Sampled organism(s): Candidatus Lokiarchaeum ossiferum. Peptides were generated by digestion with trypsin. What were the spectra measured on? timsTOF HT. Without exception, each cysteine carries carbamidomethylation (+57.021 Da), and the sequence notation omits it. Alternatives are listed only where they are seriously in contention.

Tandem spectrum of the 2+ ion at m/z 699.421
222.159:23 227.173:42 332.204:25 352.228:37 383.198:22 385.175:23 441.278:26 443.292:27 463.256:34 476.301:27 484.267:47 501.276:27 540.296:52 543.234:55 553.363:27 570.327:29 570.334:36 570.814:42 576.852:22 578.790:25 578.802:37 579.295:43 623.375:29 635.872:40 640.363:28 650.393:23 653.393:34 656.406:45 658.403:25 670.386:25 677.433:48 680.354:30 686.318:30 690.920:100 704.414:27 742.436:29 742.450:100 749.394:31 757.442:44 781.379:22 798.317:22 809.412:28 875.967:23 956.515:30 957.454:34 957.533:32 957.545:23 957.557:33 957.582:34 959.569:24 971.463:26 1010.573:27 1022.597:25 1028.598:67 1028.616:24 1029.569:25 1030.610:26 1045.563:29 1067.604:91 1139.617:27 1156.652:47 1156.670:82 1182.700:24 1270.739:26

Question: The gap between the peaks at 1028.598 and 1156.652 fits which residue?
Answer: The match is glutamine (Q): gap 128.054, residue mass 128.059.

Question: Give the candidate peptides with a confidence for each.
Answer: KIQASLTPDLIAK, probability 0.99

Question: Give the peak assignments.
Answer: b(7)+ at 742.450, b(10)+ at 1067.604, y(10)+ at 1028.598, y(11)+ at 1156.652, y(7)+ at 757.442, b(3)-H2O+ at 352.228, y(9)+ at 957.557, b(6)-H2O+ at 623.375, y(10)-H2O+ at 1010.573, y(11)-NH3+ at 1139.617, b(4)+ at 441.278